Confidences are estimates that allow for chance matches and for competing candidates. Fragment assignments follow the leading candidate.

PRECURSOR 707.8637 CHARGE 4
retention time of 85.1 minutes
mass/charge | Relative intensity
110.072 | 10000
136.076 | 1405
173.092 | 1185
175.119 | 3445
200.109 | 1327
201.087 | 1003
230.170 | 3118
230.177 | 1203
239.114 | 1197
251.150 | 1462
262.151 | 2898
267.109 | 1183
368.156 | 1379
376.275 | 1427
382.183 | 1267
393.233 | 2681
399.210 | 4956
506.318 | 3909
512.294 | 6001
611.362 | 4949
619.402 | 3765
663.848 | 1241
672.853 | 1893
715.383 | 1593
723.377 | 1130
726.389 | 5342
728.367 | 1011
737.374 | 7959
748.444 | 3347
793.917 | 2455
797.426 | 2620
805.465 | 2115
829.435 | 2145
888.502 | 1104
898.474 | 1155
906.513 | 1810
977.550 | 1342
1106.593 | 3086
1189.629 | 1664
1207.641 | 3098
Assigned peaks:
- 110.072: immonium H
- 136.076: immonium Y
- 173.092: int TA
- 175.119: y1
- 200.109: y3 2+
- 201.087: int AE
- 230.170: tag ion
- 239.114: int TH
- 251.150: int LH
- 262.151: y2
- 267.109: int HE
- 368.156: int ETH
- 382.183: y3-NH3
- 393.233: b1
- 399.210: y3
- 506.318: b2
- 512.294: y4
- 611.362: y5
- 619.402: b3
- 663.848: b10-H2O 2+
- 672.853: b10 2+
- 726.389: y6
- 728.367: b11-H2O 2+
- 737.374: b11 2+
- 748.444: b4
- 793.917: b12 2+
- 797.426: y7
- 805.465: b5
- 829.435: b13 2+
- 888.502: b6-H2O
- 898.474: y8
- 906.513: b6
- 977.550: b7
- 1106.593: b8
- 1189.629: b9-H2O
- 1207.641: b9
Peptide: (+229.16)-YLLEGTAETHELAEGSTADVLHSR
Match probability: 99%
Modifications: a TMT 6/10/11-plex tag on the N-terminus
Calculated mass: 2827.4191 Da
Mass error: +2.3 ppm
Intensity explained: 95%
Bond coverage: 21 of 23
From protein: Intermembrane lipid transfer protein VPS13C (VPS13C, Q709C8)
Protein positions: 2682-2705
Precursor neutral mass: 2827.426 Da

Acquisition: Species: Homo sapiens. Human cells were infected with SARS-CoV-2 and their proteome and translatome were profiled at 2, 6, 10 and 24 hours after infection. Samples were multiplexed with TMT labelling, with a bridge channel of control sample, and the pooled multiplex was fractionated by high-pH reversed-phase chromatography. Experimental condition: run type: fraction series; material: cells; fraction: 2. Proteolytic enzyme: trypsin. Instrument = Q Exactive HF; fragmentation = HCD.